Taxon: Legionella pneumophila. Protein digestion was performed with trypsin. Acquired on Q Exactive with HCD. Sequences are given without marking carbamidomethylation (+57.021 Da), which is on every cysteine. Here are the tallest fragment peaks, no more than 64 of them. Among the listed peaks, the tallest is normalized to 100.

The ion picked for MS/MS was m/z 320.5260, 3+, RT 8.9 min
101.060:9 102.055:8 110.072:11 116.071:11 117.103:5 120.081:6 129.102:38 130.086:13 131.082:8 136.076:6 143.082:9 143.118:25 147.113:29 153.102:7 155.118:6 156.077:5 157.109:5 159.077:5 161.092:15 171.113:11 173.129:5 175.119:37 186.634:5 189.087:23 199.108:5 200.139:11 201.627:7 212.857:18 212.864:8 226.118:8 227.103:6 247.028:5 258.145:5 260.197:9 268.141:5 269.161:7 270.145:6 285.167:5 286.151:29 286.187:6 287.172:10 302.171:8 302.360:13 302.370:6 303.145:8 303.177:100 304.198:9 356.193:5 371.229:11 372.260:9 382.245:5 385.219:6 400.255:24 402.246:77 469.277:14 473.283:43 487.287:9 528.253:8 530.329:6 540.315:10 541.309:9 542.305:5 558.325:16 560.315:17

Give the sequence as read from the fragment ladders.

Charge 3+ and m/z 320.5260 put the neutral mass of the precursor at 958.556 Da.

The y series goes from the C-terminus, and its starting value is water plus a proton (19.018):
y1 175.119: +156.101 = R
y2 303.177: +128.058 = Q
y3 402.246: +99.069 = V
y4 473.283: +71.037 = A
y5 560.315: +87.032 = S
Mass difference, last y ion to MH+: 399.25 = a stretch of undetermined residues

b ladder from the N-terminus, baseline proton = 1.007:
b2 200.139: +199.132 = a gap that may be A + K (this step gives no order)
b3 287.172: +87.033 = S
b4 400.255: +113.083 = L/I
b5 487.287: +87.032 = S
b6 558.325: +71.038 = A
From the end of the b ladder to the whole peptide (MH+, less water): 383.23 = a stretch of undetermined residues

The steps fix [199.132]SLSAVQR, where a mass stands for residues that they leave open. Mass does not tell L from I, so L stands for either.

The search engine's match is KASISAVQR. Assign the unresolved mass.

KA weighs 199.132, for the gap of 199.132.
Total: 958.556 Da calculated, 958.556 Da from the precursor.

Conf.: 0.99
Fragment matches:
m/z 131.08: int. AS-CO
m/z 143.12: int. AV-CO
m/z 157.11: y1-H2O+
m/z 159.08: int. AS
m/z 171.11: int. AV
m/z 175.12: y1+
m/z 200.14: b2+
m/z 201.63: y3++
m/z 258.15: int. SAV
m/z 269.16: b3-H2O+
m/z 270.15: b3-NH3+
m/z 285.17: y2-H2O+
m/z 286.15: y2-NH3+
m/z 287.17: b3+
m/z 303.18: y2+
m/z 371.23: int. ISAV
m/z 372.26: a4+
m/z 382.25: b4-H2O+
m/z 385.22: y3-NH3+
m/z 400.26: b4+
m/z 402.25: y3+
m/z 469.28: b5-H2O+
m/z 473.28: y4+
m/z 487.29: b5+
m/z 530.33: a6+
m/z 540.32: b6-H2O+
m/z 542.31: y5-H2O+
m/z 558.33: b6+
m/z 560.32: y5+